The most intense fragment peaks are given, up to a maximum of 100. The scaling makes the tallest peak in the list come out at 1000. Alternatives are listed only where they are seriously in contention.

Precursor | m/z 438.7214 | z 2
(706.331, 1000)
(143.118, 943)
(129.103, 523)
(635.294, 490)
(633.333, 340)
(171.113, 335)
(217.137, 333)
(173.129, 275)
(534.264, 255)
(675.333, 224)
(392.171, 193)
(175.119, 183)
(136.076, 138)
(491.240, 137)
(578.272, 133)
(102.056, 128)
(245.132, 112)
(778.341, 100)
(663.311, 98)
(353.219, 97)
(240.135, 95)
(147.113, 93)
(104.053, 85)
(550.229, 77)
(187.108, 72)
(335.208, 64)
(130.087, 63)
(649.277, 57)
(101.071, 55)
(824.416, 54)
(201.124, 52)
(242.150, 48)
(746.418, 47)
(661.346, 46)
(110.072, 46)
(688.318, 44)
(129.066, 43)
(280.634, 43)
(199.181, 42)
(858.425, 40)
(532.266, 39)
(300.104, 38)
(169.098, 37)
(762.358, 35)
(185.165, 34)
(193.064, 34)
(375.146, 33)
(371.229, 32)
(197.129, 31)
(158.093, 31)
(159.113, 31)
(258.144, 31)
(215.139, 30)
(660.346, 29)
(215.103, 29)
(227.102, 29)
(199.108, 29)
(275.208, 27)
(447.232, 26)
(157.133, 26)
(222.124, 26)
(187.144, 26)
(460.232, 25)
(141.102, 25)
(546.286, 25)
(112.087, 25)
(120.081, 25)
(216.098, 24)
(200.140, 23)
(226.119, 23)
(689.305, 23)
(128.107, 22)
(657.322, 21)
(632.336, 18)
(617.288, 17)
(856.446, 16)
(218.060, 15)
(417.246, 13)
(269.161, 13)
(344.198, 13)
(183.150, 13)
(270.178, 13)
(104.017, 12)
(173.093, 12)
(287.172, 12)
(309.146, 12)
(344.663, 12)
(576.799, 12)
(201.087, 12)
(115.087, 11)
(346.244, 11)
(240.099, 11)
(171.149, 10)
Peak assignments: 175.119 -> y1 +R, 392.171 -> y3 +GC[Carbamidomethyl], 491.240 -> y4 +V, 578.272 -> y5 +S, 635.294 -> y6 +G, 706.331 -> y7 +A, 171.113 -> b2 +GI, 242.150 -> b3 +A, 158.093 -> y1-NH3, 375.146 -> y3-NH3, 280.634 -> y5-H2O++, 617.288 -> y6-H2O, 309.146 -> y6-H2O++, 688.318 -> y7-H2O, 689.305 -> y7-NH3, 344.663 -> y7-H2O++, 143.118 -> a2, 101.071 -> internal AG-CO, 129.066 -> internal AG, 159.113 -> internal SV-CO, 169.098 -> internal SV-H2O, 187.108 -> internal SV, 216.098 -> internal AGS, 218.060 -> internal GC[Carbamidomethyl], 112.087 -> R-NH3 immonium
Candidate: GIAGSVGC[Carbamidomethyl]R
Probability correct: 99%
Modifications: carbamidomethylation on C8 | Elemental formula: C34H61N13O12S | Calculated mass: 875.4283 Da | Error: -0.1 ppm | Share of listed intensity explained: 47% | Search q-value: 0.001 | Protein: PIH1 N-terminal domain-containing protein (Tb10.389.0670, Q388W0) | Residues: 288-296 | Species: Trypanosoma brucei | Measured neutral mass: 875.428 Da | Order taken from the database: G1-I2, G7-C8

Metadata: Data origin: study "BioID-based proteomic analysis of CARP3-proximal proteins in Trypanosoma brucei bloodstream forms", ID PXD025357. Source species: Trypanosoma brucei. Conditions of this sample: material: cells; time: bloodstream form. Proteins were subjected to digestion with trypsin. For these measurements the instrument was Q Exactive. These are deconvoluted peaks, so an ion of higher charge, the precursor included, can appear at its 1+ m/z.